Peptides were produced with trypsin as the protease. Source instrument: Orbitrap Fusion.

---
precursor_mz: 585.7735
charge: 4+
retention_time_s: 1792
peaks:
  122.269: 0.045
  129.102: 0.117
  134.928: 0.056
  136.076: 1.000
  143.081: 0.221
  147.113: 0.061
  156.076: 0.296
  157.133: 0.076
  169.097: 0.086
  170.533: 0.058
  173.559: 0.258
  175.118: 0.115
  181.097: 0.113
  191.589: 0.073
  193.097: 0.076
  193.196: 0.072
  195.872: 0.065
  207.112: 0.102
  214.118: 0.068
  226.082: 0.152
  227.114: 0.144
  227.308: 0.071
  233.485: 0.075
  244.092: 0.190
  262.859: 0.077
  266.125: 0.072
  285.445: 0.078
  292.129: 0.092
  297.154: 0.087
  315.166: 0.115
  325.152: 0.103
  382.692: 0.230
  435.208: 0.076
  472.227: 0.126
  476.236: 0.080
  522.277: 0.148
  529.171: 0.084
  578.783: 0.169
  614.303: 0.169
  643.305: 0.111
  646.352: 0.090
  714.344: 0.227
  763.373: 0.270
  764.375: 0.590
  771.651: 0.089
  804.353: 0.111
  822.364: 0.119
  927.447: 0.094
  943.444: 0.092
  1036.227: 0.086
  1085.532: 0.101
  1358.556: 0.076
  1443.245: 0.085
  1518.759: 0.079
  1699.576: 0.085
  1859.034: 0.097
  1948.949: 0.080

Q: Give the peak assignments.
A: y(1) +H at 156.076, y(2) +A at 227.114, y(4) +AH at 435.208, y(6) +AH at 643.305, y(7) +A at 714.344, y(9) +TQ at 943.444, y(9)(2+) at 472.227, y(12)(2+) +AAA at 578.783, y(13)(2+) +A at 614.303, b(2) +AA at 143.081, b(3) +A at 214.118, b(4) +T at 315.166, b(9) at 822.364, b(4)-H2O at 297.154, b(9)-H2O at 804.353, int. YQ at 292.129, imm(Y) at 136.076

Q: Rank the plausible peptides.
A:
1) AAATGYDTAYQAAAATQAAHAHAH (near certain)

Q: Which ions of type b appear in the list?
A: b2, b3, b4 and b9.

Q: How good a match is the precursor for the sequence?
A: From the calculated m/z, 585.7743, an error of -1.3 ppm follows.

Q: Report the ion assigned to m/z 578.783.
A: m/z 578.783 is due to y(12)(2+), that is, the last 12 residues (AAATQAAHAHAH), charge 2+.

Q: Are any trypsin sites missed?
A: None.